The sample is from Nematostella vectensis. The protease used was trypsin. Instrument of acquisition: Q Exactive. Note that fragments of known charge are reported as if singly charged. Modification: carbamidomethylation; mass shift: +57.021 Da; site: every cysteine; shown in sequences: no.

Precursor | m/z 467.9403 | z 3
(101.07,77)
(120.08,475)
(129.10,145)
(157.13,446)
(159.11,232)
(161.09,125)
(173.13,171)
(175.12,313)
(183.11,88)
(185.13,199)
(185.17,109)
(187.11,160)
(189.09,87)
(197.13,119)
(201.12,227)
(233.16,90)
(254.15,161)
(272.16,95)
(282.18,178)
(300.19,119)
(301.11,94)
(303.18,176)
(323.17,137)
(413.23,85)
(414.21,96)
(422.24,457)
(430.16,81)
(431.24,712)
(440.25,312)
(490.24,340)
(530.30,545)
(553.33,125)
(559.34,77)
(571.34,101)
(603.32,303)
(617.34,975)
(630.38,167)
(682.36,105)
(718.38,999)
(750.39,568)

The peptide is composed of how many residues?
Number of residues: 13.

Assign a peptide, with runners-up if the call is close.
LSVLSAITSVQQR, 0.99

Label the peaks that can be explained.
| m/z | ion |
|---|---|
| 101.07 | Q immonium |
| 157.13 | internal-AI-28 |
| 159.11 | internal-SV-28 |
| 161.09 | internal-TS-28 |
| 173.13 | a2 |
| 175.12 | y1 |
| 183.11 | b2-18 |
| 185.13 | internal-AI |
| 187.11 | internal-SV |
| 189.09 | internal-TS |
| 201.12 | b2 |
| 254.15 | internal-LSA-18 |
| 272.16 | internal-LSA |
| 282.18 | b3-18 |
| 300.19 | b3 |
| 303.18 | y2 |
| 413.23 | y3-18 |
| 414.21 | y3-17 |
| 431.24 | y3 |
| 530.30 | y4 |
| 553.33 | b6-18 |
| 571.34 | b6 |
| 617.34 | y5 |
| 718.38 | y6 |

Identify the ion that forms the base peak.
The m/z 718.38 peak is y6, meaning the last 6 residues (TSVQQR), charge 1+.

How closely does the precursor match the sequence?
The error is +0.2 ppm relative to the theoretical m/z of 467.9402.